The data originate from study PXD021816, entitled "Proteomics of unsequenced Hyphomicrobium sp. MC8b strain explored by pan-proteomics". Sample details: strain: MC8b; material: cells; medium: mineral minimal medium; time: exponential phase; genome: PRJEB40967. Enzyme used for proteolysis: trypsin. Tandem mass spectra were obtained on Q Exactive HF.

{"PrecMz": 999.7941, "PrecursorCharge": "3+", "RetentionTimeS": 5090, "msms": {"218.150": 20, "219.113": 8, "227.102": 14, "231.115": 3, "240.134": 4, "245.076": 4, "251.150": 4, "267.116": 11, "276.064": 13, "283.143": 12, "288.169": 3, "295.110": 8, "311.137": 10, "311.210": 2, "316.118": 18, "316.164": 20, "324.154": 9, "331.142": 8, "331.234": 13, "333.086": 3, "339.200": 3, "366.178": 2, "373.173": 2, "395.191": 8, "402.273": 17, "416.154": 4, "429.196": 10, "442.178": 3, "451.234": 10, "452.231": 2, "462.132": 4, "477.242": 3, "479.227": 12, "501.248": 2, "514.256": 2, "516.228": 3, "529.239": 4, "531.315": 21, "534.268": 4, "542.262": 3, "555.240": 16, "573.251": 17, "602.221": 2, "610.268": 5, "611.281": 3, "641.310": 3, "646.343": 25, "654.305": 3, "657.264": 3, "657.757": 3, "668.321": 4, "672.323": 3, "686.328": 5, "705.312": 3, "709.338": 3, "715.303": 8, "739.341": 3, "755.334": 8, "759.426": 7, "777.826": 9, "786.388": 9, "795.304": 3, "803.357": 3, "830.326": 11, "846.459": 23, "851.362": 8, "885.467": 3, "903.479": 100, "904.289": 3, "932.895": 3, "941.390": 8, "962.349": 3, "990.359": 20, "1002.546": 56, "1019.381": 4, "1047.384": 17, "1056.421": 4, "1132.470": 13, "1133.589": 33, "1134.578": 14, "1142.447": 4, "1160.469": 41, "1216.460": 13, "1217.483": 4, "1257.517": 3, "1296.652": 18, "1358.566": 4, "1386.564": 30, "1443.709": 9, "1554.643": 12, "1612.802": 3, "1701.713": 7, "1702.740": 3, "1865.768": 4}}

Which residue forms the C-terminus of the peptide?
K = lysine.

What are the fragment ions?
218.150 y2, 331.234 y3, 402.273 y4, 531.315 y5, 646.343 y6, 759.426 y7, 846.459 y8, 903.479 y9, 1002.546 y10, 1133.589 y11, 1296.652 y12, 1443.709 y13, 331.142 b3, 795.304 b7, 1047.384 b9, 1160.469 b10, 1257.517 b11, 1386.564 b12, 1554.643 b14, 777.826 b14^2+, 1701.713 b15, 851.362 b15^2+, 932.895 b16^2+, 885.467 y9-H2O, 1142.447 b10-H2O, 1132.470 a10, 1358.566 a12, 219.113 AF internal, 227.102 PE internal, 231.115 MV internal, 245.076 DE internal, 251.150 HL internal, 267.116 YM-CO internal, 276.064 C(cam)N(deam) internal, 283.143 FY-CO internal, 295.110 YM internal, 311.137 FY internal, 316.164 PAF internal, 324.154 PEP internal, 333.086 C(cam)N(deam)G internal, 366.178 DHL internal, 373.173 GSID internal, 395.191 PEPA internal, 416.154 YDH internal, 429.196 IDEA internal, 442.178 FYM internal, 462.132 C(cam)N(deam)GE internal, 479.227 PAFY internal, 529.239 YDHL internal, 542.262 PEPAF internal, 610.268 PAFYM internal, 709.338 PAFYMV internal

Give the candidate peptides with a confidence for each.
* GLC(cam)N(deam)GEYDHLPEPAFYMVGSIDEAIAK [90%]

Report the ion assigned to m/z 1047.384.
The peak at m/z 1047.384 comes from b9, that is, the first 9 residues (GLCNGEYDH), charge 1+.

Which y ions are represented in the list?
y2, y3, y4, y5, y6, y7, y8, y9, y10, y11, y12 and y13.

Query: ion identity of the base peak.
It is y9 at m/z 903.479: the last 9 residues (GSIDEAIAK), charge 1+.

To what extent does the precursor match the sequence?
Theoretical m/z 999.7930; mass error +1.1 ppm.